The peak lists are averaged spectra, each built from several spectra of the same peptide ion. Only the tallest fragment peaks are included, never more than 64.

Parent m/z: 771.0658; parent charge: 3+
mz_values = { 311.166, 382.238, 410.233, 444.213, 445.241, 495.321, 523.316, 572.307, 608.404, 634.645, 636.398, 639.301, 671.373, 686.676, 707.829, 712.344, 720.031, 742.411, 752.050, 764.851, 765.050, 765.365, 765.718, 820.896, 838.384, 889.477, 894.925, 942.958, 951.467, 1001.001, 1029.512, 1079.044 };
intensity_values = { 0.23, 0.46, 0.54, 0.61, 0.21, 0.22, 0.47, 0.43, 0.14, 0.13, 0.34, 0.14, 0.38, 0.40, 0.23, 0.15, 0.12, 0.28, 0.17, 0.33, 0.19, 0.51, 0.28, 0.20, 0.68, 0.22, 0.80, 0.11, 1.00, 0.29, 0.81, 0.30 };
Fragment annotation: 444.213 is y4 | 572.307 is y5 | 671.373 is y6 | 742.411 is y7 | 889.477 is y8 | 445.241 is y8(2+) | 639.301 is y12(2+) | 707.829 is y13(2+) | 764.851 is y14(2+) | 838.384 is y15(2+) | 894.925 is y16(2+) | 951.467 is y17(2+) | 1001.001 is y18(2+) | 1029.512 is y19(2+) | 686.676 is y19(3+) | 1079.044 is y20(2+) | 752.050 is y21(3+) | 311.166 is b4 | 410.233 is b5 | 523.316 is b6 | 636.398 is b7 | 820.896 is b16(2+) | 942.958 is y17-17(2+) | 382.238 is a5 | 495.321 is a6 | 608.404 is a7 | 765.050 is parent-18(3+) | 765.365 is y14(2+) M+1
ID: GPVGVILFNHSDADFAVKPGDR
Chance of being right: 0.99
PTMs: none
Molecular formula: C104H159N29O31
Monoisotopic mass: 2310.1757 Da
Cleavages seen: 15 of 21
Residues whose order the peaks leave open: S11-D14, P19-R22

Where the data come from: The origin of the sample is Zea mays. Tandem mass spectra were obtained by CID.